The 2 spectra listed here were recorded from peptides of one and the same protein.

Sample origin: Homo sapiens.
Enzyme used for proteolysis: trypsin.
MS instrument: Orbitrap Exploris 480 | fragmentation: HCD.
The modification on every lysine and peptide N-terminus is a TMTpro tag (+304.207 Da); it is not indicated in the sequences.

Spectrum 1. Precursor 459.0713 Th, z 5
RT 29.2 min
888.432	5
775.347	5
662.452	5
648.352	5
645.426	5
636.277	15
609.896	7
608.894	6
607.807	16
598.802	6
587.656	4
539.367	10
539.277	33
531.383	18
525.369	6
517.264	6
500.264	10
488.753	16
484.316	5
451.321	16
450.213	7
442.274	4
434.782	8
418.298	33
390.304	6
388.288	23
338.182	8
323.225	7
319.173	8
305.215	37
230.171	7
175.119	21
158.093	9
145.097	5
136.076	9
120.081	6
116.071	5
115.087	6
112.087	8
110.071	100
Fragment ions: 175.119 y1, 319.173 y3, 450.213 y4, 636.277 y6, 488.753 y9++, 539.277 y10++, 607.807 y11++, 587.656 y13+++, 418.298 b1, 531.383 b2, 645.426 b3, 539.367 b4++, 158.093 y1-NH3, 775.347 y7-NH3, 888.432 y8-NH3, 598.802 y11-H2O++, 390.304 a1, 442.274 int(TALR), 110.071 imm H, 112.087 imm R-NH3, 305.215 intact tag
Peptide matches: {"LLNKHTALRGEMSGR": "99%"}

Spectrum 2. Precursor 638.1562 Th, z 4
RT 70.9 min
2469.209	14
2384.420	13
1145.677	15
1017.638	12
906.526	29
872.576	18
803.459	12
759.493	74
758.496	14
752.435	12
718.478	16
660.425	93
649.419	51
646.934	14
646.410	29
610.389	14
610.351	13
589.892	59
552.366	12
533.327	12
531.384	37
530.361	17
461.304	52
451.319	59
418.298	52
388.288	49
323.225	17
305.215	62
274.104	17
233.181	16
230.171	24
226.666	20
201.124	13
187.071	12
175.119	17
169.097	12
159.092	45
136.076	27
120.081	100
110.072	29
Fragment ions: 451.319 y1, 552.366 y2, 649.419 y3, 589.892 y5++, 418.298 b1, 531.384 b2, 660.425 b3, 759.493 b4, 872.576 b5, 1145.677 b8, 758.496 y8-H2O++, 187.071 int(GE), 201.124 int(LS), 274.104 int(SGE), 530.361 int(PK), 305.215 intact tag
Peptide matches: {"LLEVLSGEILPKPTK": "99%"}

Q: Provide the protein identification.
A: Spectrin beta chain, non-erythrocytic 2 (SPTBN2, O15020).